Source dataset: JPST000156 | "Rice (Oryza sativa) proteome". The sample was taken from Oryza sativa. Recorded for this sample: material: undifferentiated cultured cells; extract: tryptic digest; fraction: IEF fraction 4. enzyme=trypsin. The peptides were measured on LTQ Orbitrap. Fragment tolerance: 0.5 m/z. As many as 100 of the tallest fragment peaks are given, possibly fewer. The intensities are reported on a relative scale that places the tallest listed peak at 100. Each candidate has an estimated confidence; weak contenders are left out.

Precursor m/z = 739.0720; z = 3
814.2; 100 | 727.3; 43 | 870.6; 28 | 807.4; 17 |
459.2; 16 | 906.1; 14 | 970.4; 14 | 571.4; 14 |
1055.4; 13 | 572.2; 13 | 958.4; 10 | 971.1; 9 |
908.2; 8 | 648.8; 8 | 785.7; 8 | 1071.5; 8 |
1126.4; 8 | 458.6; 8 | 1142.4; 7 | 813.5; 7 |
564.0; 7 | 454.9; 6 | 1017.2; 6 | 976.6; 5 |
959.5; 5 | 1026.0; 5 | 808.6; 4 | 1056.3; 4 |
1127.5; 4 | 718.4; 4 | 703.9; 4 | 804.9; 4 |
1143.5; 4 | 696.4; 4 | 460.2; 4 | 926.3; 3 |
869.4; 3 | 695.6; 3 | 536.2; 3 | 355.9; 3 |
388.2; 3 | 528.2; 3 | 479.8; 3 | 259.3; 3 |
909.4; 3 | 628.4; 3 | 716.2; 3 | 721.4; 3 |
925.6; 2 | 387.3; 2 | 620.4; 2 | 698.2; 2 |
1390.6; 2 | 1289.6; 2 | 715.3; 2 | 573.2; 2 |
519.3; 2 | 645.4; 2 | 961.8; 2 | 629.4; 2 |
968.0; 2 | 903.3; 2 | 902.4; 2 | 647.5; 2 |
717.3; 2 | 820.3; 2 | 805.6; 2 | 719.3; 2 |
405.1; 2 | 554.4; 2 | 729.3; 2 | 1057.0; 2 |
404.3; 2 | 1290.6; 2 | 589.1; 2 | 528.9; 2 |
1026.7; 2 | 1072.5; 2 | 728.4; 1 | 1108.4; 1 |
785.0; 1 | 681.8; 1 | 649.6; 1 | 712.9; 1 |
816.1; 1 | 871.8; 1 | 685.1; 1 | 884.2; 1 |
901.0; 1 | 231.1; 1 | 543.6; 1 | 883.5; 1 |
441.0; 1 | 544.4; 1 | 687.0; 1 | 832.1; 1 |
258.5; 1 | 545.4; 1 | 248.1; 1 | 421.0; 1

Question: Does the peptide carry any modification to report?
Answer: No.

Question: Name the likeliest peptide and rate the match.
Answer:
#1 QFEALGSWGIAFTPHILTVK 99%

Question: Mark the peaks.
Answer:
- y15 2+, 814.2
- y16 2+, 870.6
- y7, 807.4
- y17 2+, 906.1
- y18 2+, 970.4
- y9, 1055.4
- b9-H2O, 958.4
- y8, 908.2
- y12 2+, 648.8
- y10, 1126.4
- b11-H2O, 1142.4
- b9-H2O iso1, 959.5
- y7 iso1, 808.6
- y9 iso1, 1056.3
- y10 iso1, 1127.5
- b11-H2O iso1, 1143.5
- y8 iso1, 909.4
- b7-NH3, 716.2
- y11 2+, 620.4